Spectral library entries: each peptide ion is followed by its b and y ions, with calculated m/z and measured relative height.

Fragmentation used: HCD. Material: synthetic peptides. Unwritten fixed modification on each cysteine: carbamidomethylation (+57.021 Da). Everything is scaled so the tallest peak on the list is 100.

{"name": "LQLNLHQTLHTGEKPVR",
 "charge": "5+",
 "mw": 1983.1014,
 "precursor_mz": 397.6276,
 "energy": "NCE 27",
 "data": {"786.447": [20, "y7"], "743.394": [11, "b13++"], "701.881": [10, "y12++"], "685.399": [21, "y6"], "633.352": [23, "y11++"], "624.346": [24, "y16+++"], "569.322": [14, "y10++"], "543.966": [48, "y14+++"], "538.630": [17, "b14+++"], "505.951": [25, "y13+++"], "499.335": [11, "y4"], "474.767": [24, "b8++"], "468.257": [44, "y12+++"], "462.257": [79, "y8++"], "393.727": [56, "y7++"], "371.240": [100, "y3"], "308.507": [10, "y8+++"], "274.187": [20, "y2"], "242.150": [29, "b2"], "186.124": [60, "y3++"], "175.119": [56, "y1"]}}

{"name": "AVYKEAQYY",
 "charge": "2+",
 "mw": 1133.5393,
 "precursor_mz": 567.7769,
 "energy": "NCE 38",
 "data": {"964.441": [4, "y7"], "953.473": [1, "b8"], "801.378": [4, "y6"], "790.409": [12, "b7"], "662.351": [20, "b6"], "591.314": [21, "b5"], "473.203": [1, "y3"], "462.271": [6, "b4"], "345.145": [40, "y2"], "334.176": [9, "b3"], "331.679": [1, "b6++"], "182.081": [100, "y1"], "171.113": [35, "b2"]}}

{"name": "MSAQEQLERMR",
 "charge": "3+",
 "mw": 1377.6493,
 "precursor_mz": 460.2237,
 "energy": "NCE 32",
 "data": {"1073.504": [1, "b9"], "624.312": [100, "y10++"], "580.796": [44, "y9++"], "545.277": [16, "y8++"], "537.256": [1, "b9++"], "481.248": [7, "y7++"], "462.261": [4, "y3"], "416.727": [6, "y6++"], "306.159": [1, "y2"], "219.080": [3, "b2"], "175.119": [10, "y1"]}}

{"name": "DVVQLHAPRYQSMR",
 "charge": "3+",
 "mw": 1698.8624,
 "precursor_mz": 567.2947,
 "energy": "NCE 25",
 "data": {"743.391": [100, "y12++"], "697.862": [6, "b12++"], "693.857": [77, "y11++"], "692.373": [9, "b6"], "629.827": [55, "y10++"], "573.285": [66, "y9++"], "504.756": [32, "y8++"], "469.237": [18, "y7++"], "442.230": [11, "b4"], "314.171": [11, "b3"], "261.129": [4, "y4++"], "215.103": [33, "b2"], "175.119": [12, "y1"]}}

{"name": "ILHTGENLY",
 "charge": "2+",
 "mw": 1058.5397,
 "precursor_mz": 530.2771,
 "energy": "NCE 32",
 "data": {"946.463": [12, "y8"], "878.473": [26, "b8"], "765.389": [100, "b7"], "651.346": [20, "b6"], "522.303": [4, "b5"], "465.282": [11, "b4"], "439.740": [1, "b8++"], "383.198": [8, "b7++"], "364.234": [21, "b3"], "326.177": [2, "b6++"], "295.165": [11, "y2"], "227.175": [1, "b2"], "182.081": [70, "y1"]}}

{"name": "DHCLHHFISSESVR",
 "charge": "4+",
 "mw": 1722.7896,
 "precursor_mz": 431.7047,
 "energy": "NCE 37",
 "data": {"800.326": [10, "b6"], "663.267": [38, "b5"], "577.294": [13, "y5"], "530.743": [3, "b8++"], "526.208": [12, "b4"], "490.262": [24, "y4"], "474.201": [20, "b7++"], "413.124": [15, "b3"], "400.666": [45, "b6++"], "361.219": [73, "y3"], "332.137": [3, "b5++"], "274.187": [24, "y2"], "253.093": [37, "b2"], "175.119": [100, "y1"]}}

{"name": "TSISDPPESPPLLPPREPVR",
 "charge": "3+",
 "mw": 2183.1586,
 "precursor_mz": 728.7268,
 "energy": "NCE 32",
 "data": {"998.547": [1, "y18++"], "942.005": [3, "y17++"], "898.489": [2, "y16++"], "850.489": [3, "y7"], "840.975": [100, "y15++"], "792.449": [25, "y14++"], "743.922": [5, "y13++"], "679.401": [11, "y12++"], "635.885": [9, "y11++"], "504.230": [3, "b5"], "425.748": [2, "y7++"], "389.203": [2, "b4"], "371.240": [4, "y3"], "302.171": [2, "b3"], "189.087": [6, "b2"], "175.119": [4, "y1"]}}

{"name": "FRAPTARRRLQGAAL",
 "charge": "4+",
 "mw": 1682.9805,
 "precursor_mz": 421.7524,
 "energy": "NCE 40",
 "data": {"705.913": [7, "b12++"], "655.394": [5, "y12++"], "644.352": [6, "b6"], "573.314": [4, "b5"], "572.340": [3, "y6"], "518.303": [11, "b14+++"], "494.624": [72, "b13+++"], "478.780": [9, "b8++"], "470.944": [96, "b12+++"], "460.944": [3, "y13+++"], "451.937": [16, "b11+++"], "437.265": [19, "y12+++"], "409.251": [3, "b10+++"], "400.730": [8, "b7++"], "375.214": [12, "b3"], "371.556": [5, "b9+++"], "304.177": [20, "b2"], "203.139": [14, "y2"], "132.102": [100, "y1"]}}

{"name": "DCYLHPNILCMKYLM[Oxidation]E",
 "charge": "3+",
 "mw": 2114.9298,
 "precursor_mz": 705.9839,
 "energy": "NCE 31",
 "data": {"1427.673": [20, "y11"], "1417.606": [9, "b11"], "1330.620": [6, "y10"], "1286.566": [9, "b10"], "1126.535": [26, "b9"], "1103.493": [19, "y8"], "1013.451": [100, "b8"], "990.409": [69, "y7"], "920.943": [24, "y14++"], "911.428": [9, "b14++"], "900.367": [65, "b7"], "854.886": [11, "b13++"], "839.412": [4, "y13++"], "830.379": [35, "y6"], "786.324": [3, "b6"], "782.870": [14, "y12++"], "714.340": [7, "y11++"], "699.338": [28, "y5"], "689.271": [65, "b5"], "643.786": [5, "b10++"], "571.243": [12, "y4"], "563.771": [4, "b9++"], "552.212": [13, "b4"], "507.229": [22, "b8++"], "450.687": [27, "b7++"], "439.128": [39, "b3"], "408.180": [11, "y3"], "350.173": [3, "y5++"], "295.096": [44, "y2"], "276.065": [92, "b2"], "148.060": [45, "y1"]}}

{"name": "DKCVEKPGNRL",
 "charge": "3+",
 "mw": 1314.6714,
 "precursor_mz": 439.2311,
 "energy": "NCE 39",
 "data": {"912.526": [1, "y8"], "813.458": [10, "y7"], "684.415": [9, "y6"], "632.271": [2, "b5"], "600.830": [1, "y10++"], "556.320": [100, "y5"], "536.782": [5, "y9++"], "503.228": [4, "b4"], "459.267": [34, "y4"], "456.767": [2, "y8++"], "407.233": [1, "y7++"], "404.160": [13, "b3"], "402.246": [4, "y3"], "342.711": [3, "y6++"], "288.203": [2, "y2"], "278.664": [26, "y5++"], "244.129": [7, "b2"], "132.102": [1, "y1"]}}

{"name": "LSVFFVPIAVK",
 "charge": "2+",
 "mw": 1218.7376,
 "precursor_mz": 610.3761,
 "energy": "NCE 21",
 "data": {"1019.629": [27, "y9"], "920.560": [100, "y8"], "773.492": [85, "y7"], "626.424": [25, "y6"], "510.318": [39, "y9++"], "447.260": [19, "b4"], "300.192": [28, "b3"], "201.123": [19, "b2"], "147.113": [20, "y1"]}}